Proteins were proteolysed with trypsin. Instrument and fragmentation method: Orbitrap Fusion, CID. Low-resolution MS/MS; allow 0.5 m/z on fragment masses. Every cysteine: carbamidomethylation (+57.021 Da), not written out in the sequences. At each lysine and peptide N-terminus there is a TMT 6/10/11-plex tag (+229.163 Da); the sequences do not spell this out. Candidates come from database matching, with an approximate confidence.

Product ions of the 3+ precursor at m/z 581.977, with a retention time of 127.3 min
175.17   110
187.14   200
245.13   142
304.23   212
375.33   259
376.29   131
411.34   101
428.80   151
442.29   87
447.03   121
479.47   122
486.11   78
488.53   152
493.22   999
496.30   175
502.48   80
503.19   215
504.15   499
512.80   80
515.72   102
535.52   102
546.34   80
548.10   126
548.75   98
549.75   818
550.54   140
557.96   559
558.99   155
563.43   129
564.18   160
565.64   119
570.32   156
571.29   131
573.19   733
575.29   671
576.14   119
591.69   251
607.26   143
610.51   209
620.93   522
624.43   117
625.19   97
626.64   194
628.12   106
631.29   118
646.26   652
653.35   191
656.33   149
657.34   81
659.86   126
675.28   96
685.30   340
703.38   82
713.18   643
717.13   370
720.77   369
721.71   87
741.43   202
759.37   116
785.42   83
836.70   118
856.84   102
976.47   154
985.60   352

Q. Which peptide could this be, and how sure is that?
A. VLPAMDELAAEAER 99%

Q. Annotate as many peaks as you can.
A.
- y1, 175.17
- y2, 304.23
- y3, 375.33
- y4, 504.15
- y5, 575.29
- y6, 646.26
- y7, 759.37
- y9^2, 502.48
- b2, 442.29
- b4, 610.51
- b5, 741.43
- b7, 985.60
- b7^2, 493.22
- b8^2, 549.75
- b10^2, 620.93
- b11^2, 685.30
- b12^2, 720.77
- b13^2, 785.42
- y4-18, 486.11
- y5 13C, 576.14

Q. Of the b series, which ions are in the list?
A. b2, b4, b5, b7, b8, b10, b11, b12 and b13.

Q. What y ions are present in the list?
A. y1, y2, y3, y4, y5, y6, y7 and y9.